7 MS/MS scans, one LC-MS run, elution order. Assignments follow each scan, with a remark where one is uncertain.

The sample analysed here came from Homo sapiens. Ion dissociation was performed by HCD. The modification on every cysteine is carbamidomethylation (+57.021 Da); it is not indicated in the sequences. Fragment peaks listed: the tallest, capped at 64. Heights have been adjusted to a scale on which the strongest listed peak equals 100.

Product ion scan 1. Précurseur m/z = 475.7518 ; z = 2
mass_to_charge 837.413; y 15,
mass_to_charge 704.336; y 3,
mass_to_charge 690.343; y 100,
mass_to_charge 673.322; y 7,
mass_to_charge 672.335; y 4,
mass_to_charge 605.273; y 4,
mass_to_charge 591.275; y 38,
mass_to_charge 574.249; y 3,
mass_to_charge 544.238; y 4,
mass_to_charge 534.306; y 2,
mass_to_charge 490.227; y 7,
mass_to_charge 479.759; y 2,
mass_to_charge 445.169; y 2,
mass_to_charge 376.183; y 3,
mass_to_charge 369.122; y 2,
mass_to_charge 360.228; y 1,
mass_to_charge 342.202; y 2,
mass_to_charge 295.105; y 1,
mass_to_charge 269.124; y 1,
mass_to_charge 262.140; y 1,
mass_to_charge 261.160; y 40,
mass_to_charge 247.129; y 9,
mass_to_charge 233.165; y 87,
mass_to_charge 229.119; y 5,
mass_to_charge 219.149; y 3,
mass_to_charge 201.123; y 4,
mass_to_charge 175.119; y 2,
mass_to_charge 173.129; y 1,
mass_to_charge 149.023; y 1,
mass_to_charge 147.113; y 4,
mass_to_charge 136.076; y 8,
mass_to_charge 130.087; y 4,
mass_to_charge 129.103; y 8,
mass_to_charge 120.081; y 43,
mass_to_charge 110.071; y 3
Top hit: LFVTNNDK
Assignment confidence: secure, 99%
Formula: C42H67N11O14 | Calculated mass: 949.4869 Da | Backbone bonds with an ion: 7 of 7
Peak assignments:
120.08  F immonium
129.10  y1-H2O
130.09  y1-NH3
147.11  y1
173.13  int VT-CO
201.12  int VT
233.17  a2
261.16  b2
262.14  y2
360.23  b3
376.18  y3
445.17  int TNND
490.23  y4
574.25  y5-NH3
591.28  y5
672.34  b6-NH3
673.32  y6-NH3
690.34  y6
837.41  y7

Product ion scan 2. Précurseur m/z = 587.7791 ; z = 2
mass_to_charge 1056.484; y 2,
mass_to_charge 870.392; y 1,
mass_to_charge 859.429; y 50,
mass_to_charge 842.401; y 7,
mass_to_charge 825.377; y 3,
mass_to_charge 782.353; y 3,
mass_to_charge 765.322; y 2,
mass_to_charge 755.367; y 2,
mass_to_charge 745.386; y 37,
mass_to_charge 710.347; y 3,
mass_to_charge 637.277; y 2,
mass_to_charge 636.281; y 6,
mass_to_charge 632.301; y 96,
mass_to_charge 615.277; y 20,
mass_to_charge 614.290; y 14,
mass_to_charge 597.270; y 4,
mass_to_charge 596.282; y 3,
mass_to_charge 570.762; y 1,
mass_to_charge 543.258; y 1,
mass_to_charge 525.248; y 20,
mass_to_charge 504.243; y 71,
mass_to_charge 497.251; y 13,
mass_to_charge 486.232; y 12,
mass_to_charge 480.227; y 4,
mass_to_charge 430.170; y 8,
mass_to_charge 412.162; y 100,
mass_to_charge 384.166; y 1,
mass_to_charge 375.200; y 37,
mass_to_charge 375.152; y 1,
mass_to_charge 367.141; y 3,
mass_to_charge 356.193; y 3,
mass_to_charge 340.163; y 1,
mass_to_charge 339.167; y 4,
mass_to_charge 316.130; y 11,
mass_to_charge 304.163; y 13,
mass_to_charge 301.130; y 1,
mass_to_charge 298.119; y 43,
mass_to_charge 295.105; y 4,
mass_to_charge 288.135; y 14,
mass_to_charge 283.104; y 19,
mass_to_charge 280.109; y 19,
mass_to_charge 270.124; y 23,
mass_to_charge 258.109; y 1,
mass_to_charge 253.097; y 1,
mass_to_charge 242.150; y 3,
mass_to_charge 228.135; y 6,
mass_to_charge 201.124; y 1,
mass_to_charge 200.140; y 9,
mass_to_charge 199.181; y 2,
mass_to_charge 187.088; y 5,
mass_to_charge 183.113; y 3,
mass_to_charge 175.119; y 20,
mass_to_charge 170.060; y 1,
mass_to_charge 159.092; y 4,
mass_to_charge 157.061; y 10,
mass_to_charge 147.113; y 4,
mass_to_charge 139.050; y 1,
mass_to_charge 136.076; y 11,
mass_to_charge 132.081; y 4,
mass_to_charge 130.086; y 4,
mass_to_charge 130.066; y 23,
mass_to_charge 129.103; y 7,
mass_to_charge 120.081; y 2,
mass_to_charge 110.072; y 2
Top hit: EWNLQEAER
Assignment confidence: secure, 99%
Formula: C50H75N15O18 | Calculated mass: 1173.5415 Da | Backbone bonds with an ion: 7 of 8
Peak assignments:
159.09  W immonium
175.12  y1
200.14  int NL-CO
228.14  int NL
242.15  int LQ
258.11  int QE
288.14  a2
298.12  b2-H2O
301.13  int WN
304.16  y2
316.13  b2
356.19  int NLQ
375.20  y3
412.16  b3-H2O
430.17  b3
486.23  y4-H2O
504.24  y4
525.25  b4-H2O
543.26  b4
614.29  y5-H2O
615.28  y5-NH3
632.30  y5
745.39  y6
782.35  b6-H2O
842.40  y7-NH3
859.43  y7

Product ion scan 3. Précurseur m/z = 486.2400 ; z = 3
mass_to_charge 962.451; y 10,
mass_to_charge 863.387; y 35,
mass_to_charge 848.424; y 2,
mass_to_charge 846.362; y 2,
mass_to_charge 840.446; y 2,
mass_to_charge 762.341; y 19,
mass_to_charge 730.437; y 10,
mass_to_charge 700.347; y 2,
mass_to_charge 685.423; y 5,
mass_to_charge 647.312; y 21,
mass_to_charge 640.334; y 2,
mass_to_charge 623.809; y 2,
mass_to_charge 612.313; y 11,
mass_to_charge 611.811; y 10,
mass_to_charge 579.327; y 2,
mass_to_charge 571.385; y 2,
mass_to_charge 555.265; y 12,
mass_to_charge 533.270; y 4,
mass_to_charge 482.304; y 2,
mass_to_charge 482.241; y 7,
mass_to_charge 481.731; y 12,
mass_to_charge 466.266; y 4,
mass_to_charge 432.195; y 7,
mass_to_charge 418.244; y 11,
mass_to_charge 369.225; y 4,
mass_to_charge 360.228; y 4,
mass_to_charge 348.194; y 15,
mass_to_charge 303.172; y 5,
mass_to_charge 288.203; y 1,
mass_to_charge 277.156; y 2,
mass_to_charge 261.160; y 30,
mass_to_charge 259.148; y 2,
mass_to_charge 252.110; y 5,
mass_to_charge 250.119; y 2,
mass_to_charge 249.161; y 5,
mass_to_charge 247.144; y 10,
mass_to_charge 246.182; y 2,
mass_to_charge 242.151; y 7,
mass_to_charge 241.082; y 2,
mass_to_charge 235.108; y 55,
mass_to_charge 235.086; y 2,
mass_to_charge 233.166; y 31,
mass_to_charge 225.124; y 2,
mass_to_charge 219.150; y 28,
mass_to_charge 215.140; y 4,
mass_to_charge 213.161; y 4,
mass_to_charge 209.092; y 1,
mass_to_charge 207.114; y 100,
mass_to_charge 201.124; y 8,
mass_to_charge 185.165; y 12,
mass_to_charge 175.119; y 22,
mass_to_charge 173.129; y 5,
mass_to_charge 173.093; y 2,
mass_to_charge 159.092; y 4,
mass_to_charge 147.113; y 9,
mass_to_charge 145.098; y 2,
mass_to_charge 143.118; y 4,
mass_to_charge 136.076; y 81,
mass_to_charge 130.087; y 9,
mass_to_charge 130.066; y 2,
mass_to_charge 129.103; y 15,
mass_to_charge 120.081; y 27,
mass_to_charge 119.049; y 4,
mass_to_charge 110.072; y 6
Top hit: AYLFVTN[Deamidated]NDKDR
Assignment confidence: probable, 95%
Formula: C64H97N17O22 | Calculated mass: 1455.6994 Da | Backbone bonds with an ion: 9 of 11
Peak assignments:
120.08  F immonium
136.08  Y immonium
173.13  int VT-CO
175.12  y1
201.12  int VT
207.11  a2
219.15  int FV-CO
233.17  int LF-CO
235.11  b2
247.14  int FV
249.16  int YL-CO
261.16  int LF
277.16  int YL
348.19  b3
360.23  int LFV
418.24  y3
432.20  y7++
481.73  y8++
533.27  y4
555.27  y9++
611.81  y10++
612.31  y10++ M+1
647.31  y5
762.34  y6
846.36  y7-NH3
863.39  y7
962.45  y8

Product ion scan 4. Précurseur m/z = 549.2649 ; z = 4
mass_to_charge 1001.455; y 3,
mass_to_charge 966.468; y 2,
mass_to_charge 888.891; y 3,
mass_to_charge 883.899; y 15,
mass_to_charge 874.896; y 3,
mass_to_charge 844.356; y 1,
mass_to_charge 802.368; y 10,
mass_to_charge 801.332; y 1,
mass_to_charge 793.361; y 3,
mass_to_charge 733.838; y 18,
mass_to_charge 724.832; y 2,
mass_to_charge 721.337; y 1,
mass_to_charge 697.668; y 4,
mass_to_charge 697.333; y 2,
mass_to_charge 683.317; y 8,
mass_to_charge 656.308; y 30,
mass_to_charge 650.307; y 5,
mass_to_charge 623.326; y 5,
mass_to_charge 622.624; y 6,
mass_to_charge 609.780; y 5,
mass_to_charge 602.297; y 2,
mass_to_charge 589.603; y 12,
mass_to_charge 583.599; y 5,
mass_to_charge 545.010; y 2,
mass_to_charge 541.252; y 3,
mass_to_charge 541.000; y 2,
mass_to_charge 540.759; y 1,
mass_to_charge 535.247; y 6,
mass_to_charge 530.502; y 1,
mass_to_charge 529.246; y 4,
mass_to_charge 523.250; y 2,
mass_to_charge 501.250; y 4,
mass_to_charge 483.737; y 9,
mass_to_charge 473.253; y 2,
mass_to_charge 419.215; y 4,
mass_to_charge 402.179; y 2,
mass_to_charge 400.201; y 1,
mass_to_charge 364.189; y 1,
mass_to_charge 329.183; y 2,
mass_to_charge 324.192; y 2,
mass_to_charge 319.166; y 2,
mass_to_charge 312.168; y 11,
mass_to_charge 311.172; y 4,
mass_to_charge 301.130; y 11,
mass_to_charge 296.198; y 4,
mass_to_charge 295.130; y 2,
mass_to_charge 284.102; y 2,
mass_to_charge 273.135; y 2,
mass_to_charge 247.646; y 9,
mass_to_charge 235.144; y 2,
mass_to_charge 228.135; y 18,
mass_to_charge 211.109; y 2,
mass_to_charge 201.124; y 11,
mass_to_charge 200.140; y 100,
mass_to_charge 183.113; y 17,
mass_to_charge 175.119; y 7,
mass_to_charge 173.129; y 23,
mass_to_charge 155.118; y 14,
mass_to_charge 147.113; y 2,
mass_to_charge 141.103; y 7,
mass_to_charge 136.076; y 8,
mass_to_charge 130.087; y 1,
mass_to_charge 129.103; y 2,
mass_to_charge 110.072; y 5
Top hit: NITVYHTFHDEVDEYRR
Assignment confidence: secure, 99%
Formula: C97H140N28O31 | Calculated mass: 2193.0239 Da | Backbone bonds with an ion: 13 of 16
Peak assignments:
110.07  H immonium
136.08  Y immonium
173.13  int TV-CO
175.12  y1
183.11  int TV-H2O
200.14  a2
201.12  int TV
211.11  b2-NH3
228.14  b2
247.65  y3++
273.14  int YH-CO
301.13  int YH
311.17  b3-H2O
312.17  y4++
329.18  b3
364.19  int TVY
400.20  int VYH
402.18  int YHT
419.22  y6++
483.74  y7++
501.25  int TVYH
535.25  y12+++
541.25  y8++
545.01  precursor-NH3++++
589.60  y13+++
609.78  y9++
622.62  y14+++
623.33  y4
656.31  y15+++
683.32  y10++
724.83  y11-H2O++
733.84  y11++
793.36  y12-H2O++
802.37  y12++
874.90  y13-H2O++
883.90  y13++
966.47  y7
1001.46  b16-H2O++

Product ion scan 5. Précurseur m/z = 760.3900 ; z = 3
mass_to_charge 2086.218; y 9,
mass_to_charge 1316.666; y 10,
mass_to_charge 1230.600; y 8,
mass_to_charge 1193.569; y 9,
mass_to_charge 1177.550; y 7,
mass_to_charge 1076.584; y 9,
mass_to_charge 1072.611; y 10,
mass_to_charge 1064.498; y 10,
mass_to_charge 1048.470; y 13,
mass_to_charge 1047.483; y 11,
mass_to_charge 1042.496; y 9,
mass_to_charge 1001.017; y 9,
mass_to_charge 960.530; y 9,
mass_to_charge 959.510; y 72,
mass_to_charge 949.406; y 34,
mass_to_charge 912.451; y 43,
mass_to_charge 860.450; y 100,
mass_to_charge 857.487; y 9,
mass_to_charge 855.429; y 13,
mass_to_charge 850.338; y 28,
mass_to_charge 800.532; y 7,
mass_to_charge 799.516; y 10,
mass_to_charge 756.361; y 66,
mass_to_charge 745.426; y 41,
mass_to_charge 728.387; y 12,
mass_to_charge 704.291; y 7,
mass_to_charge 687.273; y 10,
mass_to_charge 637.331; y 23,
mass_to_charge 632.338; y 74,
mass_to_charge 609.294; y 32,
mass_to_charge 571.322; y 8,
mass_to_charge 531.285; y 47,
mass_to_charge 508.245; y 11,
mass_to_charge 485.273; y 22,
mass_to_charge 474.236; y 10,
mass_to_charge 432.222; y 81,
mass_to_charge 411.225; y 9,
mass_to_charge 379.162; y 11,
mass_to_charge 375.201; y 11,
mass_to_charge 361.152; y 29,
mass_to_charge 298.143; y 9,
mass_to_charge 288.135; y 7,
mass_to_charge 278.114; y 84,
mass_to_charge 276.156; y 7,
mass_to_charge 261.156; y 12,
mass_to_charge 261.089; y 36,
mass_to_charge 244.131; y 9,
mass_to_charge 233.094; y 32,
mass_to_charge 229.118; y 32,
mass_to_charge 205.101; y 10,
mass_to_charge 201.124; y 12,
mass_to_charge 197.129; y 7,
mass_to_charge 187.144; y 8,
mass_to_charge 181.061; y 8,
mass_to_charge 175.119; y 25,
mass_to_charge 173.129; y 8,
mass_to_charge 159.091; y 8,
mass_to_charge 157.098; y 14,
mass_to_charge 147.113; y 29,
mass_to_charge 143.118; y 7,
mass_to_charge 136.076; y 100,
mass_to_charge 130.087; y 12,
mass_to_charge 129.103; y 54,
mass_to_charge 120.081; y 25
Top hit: YNTIDDLKDQIVDLTVGNNK picked at isotope +1
Assignment confidence: uncertain, 55%
Close rivals: YNTIDDLKDQ[Deamidated]IVDLTVGNNK - outside chance, 30%
Either deamidation, or the instrument picked a heavier isotope.
Peak assignments, assuming the first:
129.10  y1-H2O
130.09  y1-NH3
136.08  Y immonium
147.11  y1
157.10  int VG
173.13  int TV-CO
201.12  int TV
229.12  int ID
244.13  y2-NH3
261.09  b2-NH3
261.16  y2
278.11  b2
361.15  b3-H2O
375.20  y3
379.16  b3
432.22  y4
474.24  b4-H2O
485.27  int LKDQ
531.29  y5
632.34  y6
704.29  b6-H2O
728.39  y7-NH3
745.43  y7
860.45  y8
959.51  y9
1072.61  y10

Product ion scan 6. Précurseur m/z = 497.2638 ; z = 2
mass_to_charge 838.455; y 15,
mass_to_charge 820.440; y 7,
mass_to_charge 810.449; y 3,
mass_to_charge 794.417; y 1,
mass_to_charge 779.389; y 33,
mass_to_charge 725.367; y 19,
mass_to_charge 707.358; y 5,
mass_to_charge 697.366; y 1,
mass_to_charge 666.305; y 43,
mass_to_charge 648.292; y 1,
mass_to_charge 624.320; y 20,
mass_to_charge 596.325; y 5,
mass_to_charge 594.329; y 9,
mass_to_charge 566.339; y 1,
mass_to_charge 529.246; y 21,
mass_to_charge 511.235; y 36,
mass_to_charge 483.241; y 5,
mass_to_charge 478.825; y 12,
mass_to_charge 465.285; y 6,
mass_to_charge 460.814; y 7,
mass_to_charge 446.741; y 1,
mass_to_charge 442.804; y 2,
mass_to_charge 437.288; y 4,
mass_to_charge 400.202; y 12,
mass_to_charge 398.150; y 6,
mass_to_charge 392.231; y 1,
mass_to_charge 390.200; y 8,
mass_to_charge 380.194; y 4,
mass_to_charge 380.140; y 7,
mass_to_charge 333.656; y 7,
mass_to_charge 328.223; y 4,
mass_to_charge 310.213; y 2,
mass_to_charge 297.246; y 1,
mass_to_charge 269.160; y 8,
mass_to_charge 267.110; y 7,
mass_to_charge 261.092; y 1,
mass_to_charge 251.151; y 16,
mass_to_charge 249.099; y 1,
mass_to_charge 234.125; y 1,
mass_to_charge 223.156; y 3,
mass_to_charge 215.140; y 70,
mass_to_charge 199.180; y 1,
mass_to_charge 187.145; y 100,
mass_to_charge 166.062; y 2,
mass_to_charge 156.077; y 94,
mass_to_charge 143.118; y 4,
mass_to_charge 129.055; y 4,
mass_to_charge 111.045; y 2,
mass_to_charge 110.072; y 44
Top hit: TLLHEMIH
Assignment confidence: secure, 99%
Formula: C44H72N12O12S | Calculated mass: 992.5113 Da | Backbone bonds with an ion: 7 of 7
Peak assignments:
110.07  H immonium
156.08  y1
187.15  a2
215.14  b2
249.10  int HE-H2O
251.15  y2-H2O
261.09  int EM
267.11  int HE
269.16  y2
310.21  b3-H2O
328.22  b3
333.66  y5++
380.14  int HEM-H2O
380.19  int LHE
390.20  y6++
398.15  int HEM
400.20  y3
437.29  a4
446.74  y7++
465.29  b4
511.24  y4-H2O
529.25  y4
594.33  b5
648.29  y5-H2O
666.31  y5
707.36  b6-H2O
725.37  b6
779.39  y6
820.44  b7-H2O
838.46  b7

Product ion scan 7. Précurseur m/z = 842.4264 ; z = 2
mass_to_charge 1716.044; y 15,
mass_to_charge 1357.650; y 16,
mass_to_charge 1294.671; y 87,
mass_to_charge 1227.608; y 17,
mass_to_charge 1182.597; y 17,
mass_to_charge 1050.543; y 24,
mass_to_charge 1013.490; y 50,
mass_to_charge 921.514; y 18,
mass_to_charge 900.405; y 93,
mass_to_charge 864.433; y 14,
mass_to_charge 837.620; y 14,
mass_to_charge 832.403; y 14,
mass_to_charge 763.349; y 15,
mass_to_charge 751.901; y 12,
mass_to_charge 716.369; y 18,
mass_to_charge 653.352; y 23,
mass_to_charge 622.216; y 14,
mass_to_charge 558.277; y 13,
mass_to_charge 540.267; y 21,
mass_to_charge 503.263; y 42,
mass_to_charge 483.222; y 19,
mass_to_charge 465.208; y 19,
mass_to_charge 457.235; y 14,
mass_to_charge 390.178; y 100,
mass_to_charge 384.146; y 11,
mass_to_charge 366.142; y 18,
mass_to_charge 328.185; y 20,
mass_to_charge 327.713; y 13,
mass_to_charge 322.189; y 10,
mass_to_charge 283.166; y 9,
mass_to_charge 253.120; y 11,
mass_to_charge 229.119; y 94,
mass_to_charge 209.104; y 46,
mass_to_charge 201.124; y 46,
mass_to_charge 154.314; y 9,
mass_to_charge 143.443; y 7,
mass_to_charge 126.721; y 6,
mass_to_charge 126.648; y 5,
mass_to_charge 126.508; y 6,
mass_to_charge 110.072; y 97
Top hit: DLVETLLHEMIHAY
Assignment confidence: secure, 99%
Formula: C76H118N18O23S | Calculated mass: 1682.8338 Da | Backbone bonds with an ion: 12 of 13
Peak assignments:
110.07  H immonium
201.12  a2
209.10  int HA
229.12  b2
253.12  y2
322.19  int IHA
328.19  b3
390.18  y3
457.24  b4
503.26  y4
540.27  b5-H2O
558.28  b5
653.35  b6-H2O
716.37  b12++
751.90  b13++
763.35  y6
900.41  y7
921.51  b8
1013.49  y8
1050.54  b9
1227.61  y10
1294.67  b11